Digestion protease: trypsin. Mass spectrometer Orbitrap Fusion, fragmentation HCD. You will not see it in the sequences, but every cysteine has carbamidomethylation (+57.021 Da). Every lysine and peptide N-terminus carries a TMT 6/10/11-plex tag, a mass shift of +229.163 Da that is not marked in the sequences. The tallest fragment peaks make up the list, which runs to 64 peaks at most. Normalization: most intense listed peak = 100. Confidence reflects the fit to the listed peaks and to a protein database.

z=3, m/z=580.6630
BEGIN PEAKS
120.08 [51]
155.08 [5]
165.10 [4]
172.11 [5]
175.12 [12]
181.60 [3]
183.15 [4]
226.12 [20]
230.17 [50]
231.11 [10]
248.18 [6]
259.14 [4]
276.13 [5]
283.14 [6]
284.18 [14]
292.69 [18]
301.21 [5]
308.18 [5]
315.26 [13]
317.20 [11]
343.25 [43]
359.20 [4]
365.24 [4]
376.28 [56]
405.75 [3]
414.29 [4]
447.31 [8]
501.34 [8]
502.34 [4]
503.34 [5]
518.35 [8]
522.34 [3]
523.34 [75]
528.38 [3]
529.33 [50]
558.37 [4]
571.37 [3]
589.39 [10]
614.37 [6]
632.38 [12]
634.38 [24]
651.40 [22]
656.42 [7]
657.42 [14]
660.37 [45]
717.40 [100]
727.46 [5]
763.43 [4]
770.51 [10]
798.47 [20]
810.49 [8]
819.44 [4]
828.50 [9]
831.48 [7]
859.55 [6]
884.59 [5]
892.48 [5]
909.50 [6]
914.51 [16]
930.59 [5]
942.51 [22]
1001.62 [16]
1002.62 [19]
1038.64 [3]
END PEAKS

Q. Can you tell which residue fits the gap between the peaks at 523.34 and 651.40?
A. Subtraction gives 128.06, which matches the residue mass of glutamine (Q) (128.06).

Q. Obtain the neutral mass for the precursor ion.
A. First m/z − 1.00728, then × 3: 1738.967 Da.

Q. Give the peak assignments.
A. 376.28 [y1 +K], 523.34 [y2 +F], 651.40 [y3 +Q], 798.47 [y4 +F], 343.25 [b1 +L], 529.33 [b2 +W], 660.37 [b3 +M], 717.40 [b4 +G], 942.51 [b6 +PQ], 634.38 [y3-NH3], 909.50 [y5-NH3], 315.26 [a1], 501.34 [a2], 632.38 [a3], 914.51 [a6], 155.08 [GP internal], 226.12 [PQ internal], 276.13 [QF internal], 283.14 [GPQ internal], 120.08 [immonium F], 230.17 [tag ion]

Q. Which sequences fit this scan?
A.
1) LWMGPQFQFK: 0.99